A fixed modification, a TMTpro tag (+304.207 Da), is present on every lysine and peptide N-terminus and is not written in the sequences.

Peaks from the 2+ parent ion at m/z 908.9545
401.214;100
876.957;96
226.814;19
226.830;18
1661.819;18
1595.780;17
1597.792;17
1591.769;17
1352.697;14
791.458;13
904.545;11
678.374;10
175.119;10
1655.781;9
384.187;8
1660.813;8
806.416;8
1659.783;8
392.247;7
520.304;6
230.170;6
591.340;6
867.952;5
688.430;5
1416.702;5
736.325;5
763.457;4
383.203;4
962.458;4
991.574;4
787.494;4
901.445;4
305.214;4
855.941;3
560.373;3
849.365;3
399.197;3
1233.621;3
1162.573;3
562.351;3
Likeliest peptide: SQASLLSM(ox)YDPER
Probability: 99%
Next best: none in contention
Modified residues: oxidation on M8
Monoisotopic mass: 1815.8998 Da
Source protein: Molybdopterin oxidoreductase, iron-sulfur binding subunit (hmoA, Q6MML9)
Species: Bdellovibrio bacteriovorus
Residues the ladder does not order: M8-D10, P11-E12
Fragment matches: 175.119 = y1; 305.214 = cleaved tag; 383.203 = y3-H2O; 384.187 = y3-NH3; 392.247 = b1; 401.214 = y3; 520.304 = b2; 591.340 = b3; 678.374 = b4; 791.458 = b5; 876.957 = precursor-CH4SO++; 904.545 = b6; 962.458 = y8-CH4SO; 991.574 = b7; 1162.573 = y10-CH4SO; 1352.697 = b10-CH4SO; 1416.702 = b10

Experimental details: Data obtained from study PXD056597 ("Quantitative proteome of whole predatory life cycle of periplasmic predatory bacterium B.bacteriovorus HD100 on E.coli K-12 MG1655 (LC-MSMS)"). Taxon: Bdellovibrio bacteriovorus HD100. Proteins were proteolysed with trypsin. Note that the instrument was Orbitrap Fusion Lumos.